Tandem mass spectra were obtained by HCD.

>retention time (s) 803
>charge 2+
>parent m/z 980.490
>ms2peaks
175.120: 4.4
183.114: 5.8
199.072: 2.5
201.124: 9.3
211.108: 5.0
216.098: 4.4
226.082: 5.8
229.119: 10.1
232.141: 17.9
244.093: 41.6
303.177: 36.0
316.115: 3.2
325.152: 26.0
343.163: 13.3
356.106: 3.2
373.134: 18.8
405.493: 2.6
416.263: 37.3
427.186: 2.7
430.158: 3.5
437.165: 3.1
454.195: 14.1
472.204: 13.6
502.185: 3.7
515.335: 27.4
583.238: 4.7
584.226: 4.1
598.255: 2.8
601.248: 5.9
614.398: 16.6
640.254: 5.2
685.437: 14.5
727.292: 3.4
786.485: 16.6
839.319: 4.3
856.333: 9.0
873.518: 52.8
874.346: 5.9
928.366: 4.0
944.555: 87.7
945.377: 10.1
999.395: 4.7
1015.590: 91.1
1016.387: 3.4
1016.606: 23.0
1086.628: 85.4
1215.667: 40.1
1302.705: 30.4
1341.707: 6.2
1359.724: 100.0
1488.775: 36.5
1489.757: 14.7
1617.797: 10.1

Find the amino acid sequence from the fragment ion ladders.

The precursor ion (m/z 980.490, charge 2+) has a neutral mass of 1958.965 Da.

Reading the y ions from the C-terminus, with water plus a proton (19.018) as the start:
y1 175.120: +156.102 = R
y2 232.141: +57.021 = G
y3 303.177: +71.036 = A
y4 416.263: +113.086 = L/I
y5 515.335: +99.072 = V
y6 614.398: +99.063 = V
y7 685.437: +71.039 = A
y8 786.485: +101.048 = T
y9 873.518: +87.033 = S
y10 944.555: +71.037 = A
y11 1015.590: +71.035 = A
y12 1086.628: +71.038 = A
y13 1215.667: +129.039 = E
y14 1302.705: +87.038 = S
y15 1359.724: +57.019 = G
y16 1488.775: +129.051 = E
Intact peptide (MH+) less the final y ion: 471.20 = a gap of unknown composition

Take a proton (1.007) as the start and read the b series from the N-terminus:
b2 229.119: +228.112 = a mass that would fit D + L/I, or E + V, or M + P
b3 343.163: +114.044 = N
b4 472.204: +129.041 = E
b5 601.248: +129.044 = E
b? 874.346: +273.098 = a mass that would fit C(+57.02) + L/I, or S + W
b? 945.377: +71.031 = A

These singly charged ions give only part of the sequence: [228.112 Da]NEEGSEAAASTAVVLAGR. Leu and Ile weigh the same, so both are written L.

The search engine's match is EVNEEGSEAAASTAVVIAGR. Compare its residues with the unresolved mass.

228.112 Da is EV, whose residues add up to 228.111.
Whole peptide: calculated 1958.955 Da, measured 1958.965.

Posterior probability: 99%
Marked peaks: 175.120 [y1], 201.124 [a2], 211.108 [b2-H2O], 216.098 [internal NE-CO], 226.082 [internal NE-H2O], 229.119 [b2], 232.141 [y2], 244.093 [internal NE], 303.177 [y3], 316.115 [internal EEG], 325.152 [b3-H2O], 343.163 [b3], 373.134 [internal NEE], 416.263 [y4], 430.158 [internal NEEG], 454.195 [b4-H2O], 472.204 [b4], 515.335 [y5], 583.238 [b5-H2O], 584.226 [b5-NH3], 601.248 [b5], 614.398 [y6], 640.254 [b6-H2O], 685.437 [y7], 727.292 [b7-H2O], 786.485 [y8], 856.333 [b8-H2O], 873.518 [y9], 874.346 [b8], 928.366 [b9-NH3], 944.555 [y10], 945.377 [b9], 999.395 [b10-NH3], 1015.590 [y11], 1086.628 [y12], 1215.667 [y13], 1302.705 [y14], 1341.707 [y15-H2O], 1359.724 [y15], 1488.775 [y16], 1617.797 [y17]